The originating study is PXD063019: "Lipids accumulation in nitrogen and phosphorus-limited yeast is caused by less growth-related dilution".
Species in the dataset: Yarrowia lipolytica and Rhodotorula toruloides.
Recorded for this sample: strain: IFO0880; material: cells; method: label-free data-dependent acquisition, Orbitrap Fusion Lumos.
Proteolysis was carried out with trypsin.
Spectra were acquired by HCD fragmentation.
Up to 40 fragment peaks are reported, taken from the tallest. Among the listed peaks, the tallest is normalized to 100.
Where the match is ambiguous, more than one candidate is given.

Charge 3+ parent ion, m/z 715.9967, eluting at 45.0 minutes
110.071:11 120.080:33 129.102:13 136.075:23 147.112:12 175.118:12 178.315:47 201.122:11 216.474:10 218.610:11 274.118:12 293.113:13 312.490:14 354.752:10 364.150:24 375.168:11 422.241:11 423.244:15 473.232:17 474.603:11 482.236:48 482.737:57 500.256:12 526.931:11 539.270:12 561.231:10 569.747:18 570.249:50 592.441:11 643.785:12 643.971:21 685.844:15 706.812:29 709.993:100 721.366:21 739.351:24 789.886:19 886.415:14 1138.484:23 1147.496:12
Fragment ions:
ion	m/z
y1 +R	175.118
y6	739.351
y7 +F	886.415
y8^2+ +L	500.256
y12^2+	685.844
y13^2+ +A	721.366
y14^2+ +H	789.886
y17^3+ +YGM	643.971
b11	1147.496
p-H2O^3+	709.993
immonium H	110.071
immonium F	120.080
immonium Y	136.075
Match: ESYGMHASNGILFNHESPR
Confidence in the match: probable, 90%
Other candidates: none in contention
Molecular formula: C92H136N28O30S
Matched intensity: 38%
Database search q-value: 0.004
Observed mass: 2144.968 Da
Stretches of unproven order: E1-S2, Y3-M5, S8-I11, N14-P18